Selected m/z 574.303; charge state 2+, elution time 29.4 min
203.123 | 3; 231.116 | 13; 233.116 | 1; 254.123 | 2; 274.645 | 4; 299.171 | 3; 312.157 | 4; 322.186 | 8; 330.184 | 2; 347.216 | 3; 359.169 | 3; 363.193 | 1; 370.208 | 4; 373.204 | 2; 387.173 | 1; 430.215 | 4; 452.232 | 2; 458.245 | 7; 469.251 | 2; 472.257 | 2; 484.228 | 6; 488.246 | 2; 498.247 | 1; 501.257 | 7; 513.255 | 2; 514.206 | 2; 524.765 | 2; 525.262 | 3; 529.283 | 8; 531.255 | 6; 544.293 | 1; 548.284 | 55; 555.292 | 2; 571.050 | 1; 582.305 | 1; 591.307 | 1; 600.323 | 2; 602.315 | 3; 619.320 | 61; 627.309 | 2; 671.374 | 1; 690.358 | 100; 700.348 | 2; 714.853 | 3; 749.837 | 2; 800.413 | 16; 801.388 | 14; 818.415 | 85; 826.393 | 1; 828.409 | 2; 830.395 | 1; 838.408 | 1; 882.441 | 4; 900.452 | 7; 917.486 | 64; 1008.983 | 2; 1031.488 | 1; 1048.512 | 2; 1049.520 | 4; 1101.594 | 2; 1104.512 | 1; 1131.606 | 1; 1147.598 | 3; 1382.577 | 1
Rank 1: VMVQAAPEFR
How sure: 99%
Theoretical neutral mass: 1146.5856 Da; Intensity explained: 84%; Bond coverage: 7 of 9; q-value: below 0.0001; Source protein: Transporter, hydrophobe/amphiphile efflux-1 (HAE1) family (Fjoh_4131, A5FCD3); Residues: 766-775; Neutral mass: 1146.591 Da
Ions assigned:
322.186,y2
548.284,y4
619.320,y5
690.358,y6
818.415,y7
917.486,y8
1048.512,y9
524.765,y9++
231.116,b2
330.184,b3
458.245,b4
529.283,b5
600.323,b6
531.255,y4-NH3
800.413,y7-H2O
801.388,y7-NH3
900.452,y8-NH3
1031.488,y9-NH3
582.305,b6-H2O
203.123,a2
1147.598,parent
299.171,internal-VQA
370.208,internal-VQAA
430.215,internal-MVQA

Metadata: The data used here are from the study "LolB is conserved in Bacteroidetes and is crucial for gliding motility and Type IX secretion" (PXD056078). Material from Flavobacterium johnsoniae was analysed. The peptides result from digestion with trypsin. Which instrument? timsTOF Pro.